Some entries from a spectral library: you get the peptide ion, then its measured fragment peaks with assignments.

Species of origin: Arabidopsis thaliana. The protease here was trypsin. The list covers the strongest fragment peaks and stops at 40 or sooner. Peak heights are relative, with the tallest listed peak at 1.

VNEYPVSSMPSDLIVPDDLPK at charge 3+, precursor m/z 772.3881
159.091, 0.13
169.133, 0.10 = internal PV-28
175.118, 0.13
182.081, 0.09
185.164, 0.09
197.128, 0.12 = internal PV
214.118, 0.21 = b2
235.144, 0.27
244.165, 0.37 = y2
258.145, 0.09
263.139, 0.18
282.108, 0.09 = internal PSD-18
284.162, 0.09 = internal PVS
300.119, 0.29 = internal PSD
328.113, 0.22 = internal PDD
342.681, 0.11 = y6^2+
343.160, 0.31 = b3
385.208, 0.09
407.156, 0.10 = internal NEY
413.203, 0.24 = internal PSDL
441.200, 0.17 = internal PDDL
472.276, 0.09 = y4
478.228, 0.12 = a4
506.226, 0.13 = b4
512.269, 0.11
540.267, 0.11
571.319, 0.09
654.850, 0.10 = y12^2+
684.356, 1.00 = y6
702.354, 0.09
727.373, 0.11
754.354, 0.09
783.422, 0.62 = y7
801.350, 0.12
896.504, 0.23 = y8
914.434, 0.09
989.446, 0.09 = b9-18
1007.458, 0.10 = b9
1308.699, 0.17 = y12
1453.783, 0.09
Chance of being right: 0.99

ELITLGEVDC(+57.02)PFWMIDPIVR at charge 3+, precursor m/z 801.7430
159.091, 0.36 = immonium W
175.118, 0.13 = y1
183.149, 0.06 = internal PI-28
197.127, 0.08
201.123, 0.05
211.143, 0.05 = internal PI
213.085, 0.06 = internal DP
215.138, 0.18 = a2
217.133, 0.16 = internal PF-28
243.133, 0.16 = b2
245.127, 0.06 = internal PF
257.160, 0.05 = y2-17
276.062, 0.03 = internal DC(+57.02)
284.123, 0.06
310.212, 0.05 = internal PIV
326.171, 0.07 = internal IDP
356.215, 0.03 = b3
421.245, 0.06
431.207, 0.06 = internal PFW
439.255, 0.14 = b4-18
457.267, 0.06 = b4
467.301, 0.04 = y4-17
484.323, 1.00 = y4
552.340, 0.05 = b5-18
599.349, 0.17 = y5
635.805, 0.04
651.781, 0.04
712.435, 0.22 = y6
738.400, 0.04 = b7-18
756.399, 0.04
805.312, 0.04
843.473, 0.47 = y7
940.381, 0.04
1029.550, 0.22 = y8
1130.541, 0.06 = b10
1176.628, 0.06 = y9
1206.605, 0.03
1273.674, 0.10 = y10
1275.688, 0.04
1514.800, 0.03
Chance of being right: 0.99

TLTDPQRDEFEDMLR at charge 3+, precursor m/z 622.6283
147.077, 0.01
175.119, 0.05 = y1
187.144, 0.54 = a2
215.139, 0.15 = b2
257.125, 0.02
316.188, 0.02 = b3
329.181, 0.01
393.213, 0.01
414.271, 0.01
419.244, 0.09 = y3
479.226, 0.03
497.245, 0.02 = internal DPQR
509.220, 0.01
534.270, 0.04 = y4
544.267, 0.01
583.279, 0.01
616.624, 0.05 = p-18^3+
626.294, 0.01
663.311, 0.03 = y5
669.807, 0.01 = y10^2+
709.332, 0.01 = y11-18^2+
709.823, 0.06 = y11-17^2+
718.335, 1.00 = y11^2+
766.847, 0.01 = y12-18^2+
767.340, 0.02 = y12-17^2+
775.849, 0.10 = y12^2+
810.382, 0.04 = y6
817.371, 0.01 = y13-18^2+
817.862, 0.02 = y13-17^2+
826.372, 0.66 = y13^2+
831.364, 0.02
839.426, 0.01
874.403, 0.01 = y14-17^2+
882.911, 0.03 = y14^2+
883.414, 0.03 = y14^2+ isotope
902.404, 0.01
939.422, 0.02 = y7
1017.426, 0.05
1054.442, 0.02 = y8
1233.511, 0.03
Chance of being right: 0.99